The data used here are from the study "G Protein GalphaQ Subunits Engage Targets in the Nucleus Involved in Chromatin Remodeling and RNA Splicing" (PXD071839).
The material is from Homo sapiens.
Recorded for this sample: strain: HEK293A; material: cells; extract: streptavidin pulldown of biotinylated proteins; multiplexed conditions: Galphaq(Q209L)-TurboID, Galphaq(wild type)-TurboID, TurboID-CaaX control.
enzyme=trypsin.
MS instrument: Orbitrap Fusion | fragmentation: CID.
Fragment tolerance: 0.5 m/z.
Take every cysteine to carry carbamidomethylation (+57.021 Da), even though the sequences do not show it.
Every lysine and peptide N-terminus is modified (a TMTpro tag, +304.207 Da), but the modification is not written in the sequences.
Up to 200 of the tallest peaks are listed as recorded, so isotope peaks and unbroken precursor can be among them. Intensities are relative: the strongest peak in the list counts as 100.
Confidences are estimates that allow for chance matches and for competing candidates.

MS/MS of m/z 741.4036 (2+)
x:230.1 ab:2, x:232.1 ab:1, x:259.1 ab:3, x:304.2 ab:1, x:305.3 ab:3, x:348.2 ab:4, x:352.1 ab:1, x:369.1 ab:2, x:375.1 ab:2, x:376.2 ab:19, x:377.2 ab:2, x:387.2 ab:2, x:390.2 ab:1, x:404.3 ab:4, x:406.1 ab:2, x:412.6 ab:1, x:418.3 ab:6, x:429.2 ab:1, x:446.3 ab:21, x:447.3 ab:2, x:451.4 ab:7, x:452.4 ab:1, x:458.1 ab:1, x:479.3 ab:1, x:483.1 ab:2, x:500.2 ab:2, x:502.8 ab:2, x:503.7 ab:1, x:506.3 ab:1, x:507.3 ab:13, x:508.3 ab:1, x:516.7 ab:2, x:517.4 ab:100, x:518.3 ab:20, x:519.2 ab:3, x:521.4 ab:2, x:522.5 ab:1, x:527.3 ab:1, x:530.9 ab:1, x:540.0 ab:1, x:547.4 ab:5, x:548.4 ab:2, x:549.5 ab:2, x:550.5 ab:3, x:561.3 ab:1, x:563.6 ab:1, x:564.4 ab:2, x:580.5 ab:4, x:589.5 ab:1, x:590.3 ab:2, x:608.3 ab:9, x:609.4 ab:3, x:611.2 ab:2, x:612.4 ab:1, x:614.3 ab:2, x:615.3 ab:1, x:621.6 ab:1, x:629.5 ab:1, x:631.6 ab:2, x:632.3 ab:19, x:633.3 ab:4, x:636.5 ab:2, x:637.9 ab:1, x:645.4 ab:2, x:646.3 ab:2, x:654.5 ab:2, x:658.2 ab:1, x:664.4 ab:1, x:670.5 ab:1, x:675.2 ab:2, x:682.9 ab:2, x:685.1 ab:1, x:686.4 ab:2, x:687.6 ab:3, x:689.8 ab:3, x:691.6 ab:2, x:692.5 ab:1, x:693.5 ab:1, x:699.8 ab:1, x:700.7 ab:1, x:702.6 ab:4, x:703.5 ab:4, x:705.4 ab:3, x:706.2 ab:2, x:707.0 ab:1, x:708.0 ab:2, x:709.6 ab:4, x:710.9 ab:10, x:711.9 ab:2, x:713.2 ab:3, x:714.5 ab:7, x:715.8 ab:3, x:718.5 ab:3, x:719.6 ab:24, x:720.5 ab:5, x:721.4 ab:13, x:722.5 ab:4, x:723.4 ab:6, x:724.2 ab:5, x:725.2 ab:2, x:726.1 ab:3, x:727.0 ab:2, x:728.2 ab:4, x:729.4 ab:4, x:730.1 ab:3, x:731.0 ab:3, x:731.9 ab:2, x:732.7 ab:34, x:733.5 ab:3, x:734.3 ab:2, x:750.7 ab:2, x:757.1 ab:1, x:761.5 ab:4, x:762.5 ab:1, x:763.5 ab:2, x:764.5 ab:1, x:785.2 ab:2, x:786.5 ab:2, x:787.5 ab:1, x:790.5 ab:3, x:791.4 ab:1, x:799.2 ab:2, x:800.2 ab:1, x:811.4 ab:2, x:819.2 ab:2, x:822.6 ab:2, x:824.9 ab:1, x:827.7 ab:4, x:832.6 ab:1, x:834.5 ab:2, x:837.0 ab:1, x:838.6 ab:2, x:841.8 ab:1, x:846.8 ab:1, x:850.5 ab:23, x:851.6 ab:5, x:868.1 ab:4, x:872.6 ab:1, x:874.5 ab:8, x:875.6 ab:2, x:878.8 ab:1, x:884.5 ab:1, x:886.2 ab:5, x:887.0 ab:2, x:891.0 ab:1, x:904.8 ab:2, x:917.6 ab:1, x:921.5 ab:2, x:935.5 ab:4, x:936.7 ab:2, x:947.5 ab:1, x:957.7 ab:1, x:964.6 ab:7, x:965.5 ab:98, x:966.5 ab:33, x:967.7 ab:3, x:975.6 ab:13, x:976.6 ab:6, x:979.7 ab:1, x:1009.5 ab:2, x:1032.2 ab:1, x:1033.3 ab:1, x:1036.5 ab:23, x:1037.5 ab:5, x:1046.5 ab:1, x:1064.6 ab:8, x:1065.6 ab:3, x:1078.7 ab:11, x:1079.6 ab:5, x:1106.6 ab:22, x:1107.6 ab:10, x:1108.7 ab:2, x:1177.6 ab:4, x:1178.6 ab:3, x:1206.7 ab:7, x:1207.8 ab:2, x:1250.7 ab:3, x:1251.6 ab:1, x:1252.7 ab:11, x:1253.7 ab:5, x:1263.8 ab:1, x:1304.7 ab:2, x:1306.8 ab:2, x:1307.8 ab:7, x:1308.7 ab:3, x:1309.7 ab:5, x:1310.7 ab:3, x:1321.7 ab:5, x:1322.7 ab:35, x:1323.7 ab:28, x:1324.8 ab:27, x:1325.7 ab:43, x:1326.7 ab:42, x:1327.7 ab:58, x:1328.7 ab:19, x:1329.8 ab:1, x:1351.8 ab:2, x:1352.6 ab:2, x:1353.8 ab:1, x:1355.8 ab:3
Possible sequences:
- AMTLEDIQTR 99%
Mods: only the fixed ones; Elemental formula: C56[13C]7H109N15[15N]2O21S; Monoisotopic mass: 1480.7880 Da; Precursor error: +3.1 ppm; Share of listed intensity explained: 43%; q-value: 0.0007; Protein match: Tyrosine-protein phosphatase non-receptor type 13 (PTPN13, Q12923); Position in protein: 2354-2363; Species: Homo sapiens; Observed mass: 1480.793 Da; Order not shown by the fragments: none
What each peak is: y3 404.3, y4 517.4, y5 632.3, y6 761.5, y7 874.5, y8 975.6, y9 1106.6, b1 376.2, b2 507.3, b3 608.3, b4 721.4, b5 850.5, b6 965.5, b7 1078.7, b8 1206.7, b9 1307.8, y5-H2O 614.3, b4-H2O 703.5, a3 580.5, precursor-H2O^2 732.7, b1 iso1 377.2, b2 iso1 508.3, y4 iso1 518.3, b3 iso1 609.4, y5 iso1 633.3, b4 iso1 722.5, y6 iso1 762.5, b5 iso1 851.6, y7 iso1 875.6, b6 iso1 966.5, y8 iso1 976.6, b7 iso1 1079.6, y9 iso1 1107.6, b8 iso1 1207.8, b9 iso1 1308.7